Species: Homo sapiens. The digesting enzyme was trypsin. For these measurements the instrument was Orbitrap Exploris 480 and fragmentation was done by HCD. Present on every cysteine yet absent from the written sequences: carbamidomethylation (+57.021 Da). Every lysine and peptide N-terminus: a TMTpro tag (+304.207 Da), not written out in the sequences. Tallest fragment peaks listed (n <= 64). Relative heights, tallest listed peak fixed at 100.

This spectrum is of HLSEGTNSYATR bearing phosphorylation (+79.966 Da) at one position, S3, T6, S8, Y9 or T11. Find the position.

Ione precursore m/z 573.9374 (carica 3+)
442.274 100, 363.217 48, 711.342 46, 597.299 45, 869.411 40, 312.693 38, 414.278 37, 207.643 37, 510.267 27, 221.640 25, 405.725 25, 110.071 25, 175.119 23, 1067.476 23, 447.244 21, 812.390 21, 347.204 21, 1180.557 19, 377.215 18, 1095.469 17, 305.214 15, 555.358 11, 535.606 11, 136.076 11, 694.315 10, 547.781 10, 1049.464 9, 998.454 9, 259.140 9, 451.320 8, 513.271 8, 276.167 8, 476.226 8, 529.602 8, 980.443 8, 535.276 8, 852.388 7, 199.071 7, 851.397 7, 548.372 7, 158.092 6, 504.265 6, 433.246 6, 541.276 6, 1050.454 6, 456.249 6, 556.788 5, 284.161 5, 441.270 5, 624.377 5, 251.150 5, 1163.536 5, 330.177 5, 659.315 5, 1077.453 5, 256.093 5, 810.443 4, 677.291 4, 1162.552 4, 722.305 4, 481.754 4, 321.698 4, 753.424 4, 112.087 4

The modified site is S3, giving HLS[Phospho]EGTNSYATR. When tested against y7 at 812.390, y8 at 869.411 and y9 at 998.454, the placement at S3 holds and the placement at T6 does not. ion(s): y5 at 597.299, y6 at 711.342 and y8 at 869.411 | fits: S3 | does not fit: S8. A fit to y5 at 597.299, y6 at 711.342 and y8 at 869.411 is obtained with S3 and not with Y9.

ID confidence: near certain, 99%
Assignments: y1 +R (175.119); y2 +T (276.167); y3 +A (347.204); y4 +Y (510.267); y5 +S (597.299); y6 +N (711.342); y7 +T (812.390); y8 +G (869.411); y9 +E (998.454); b1 +H (442.274); b1^2 (221.640); b2 +L (555.358); b4 +S[Phospho]E (851.397); y1-NH3 (158.092); y2-NH3 (259.140); y3-NH3 (330.177); y6-NH3 (694.315); y8-NH3 (852.388); y9-H2O (980.443); y10-H3PO4 (1067.476); y11-H3PO4 (1180.557); b3-H3PO4 (624.377); b3-H3PO4^2 (312.693); b4-H3PO4 (753.424); b4-H3PO4^2 (377.215); b5-H3PO4 (810.443); b5-H3PO4^2 (405.725); b6-H3PO4^2 (456.249); b7-H3PO4^2 (513.271); b8-H3PO4^2 (556.788); a1 (414.278); precursor-H3PO4^3 (541.276); imm(H) (110.071); imm(R-NH3) (112.087); imm(Y) (136.076); cleaved tag (305.214)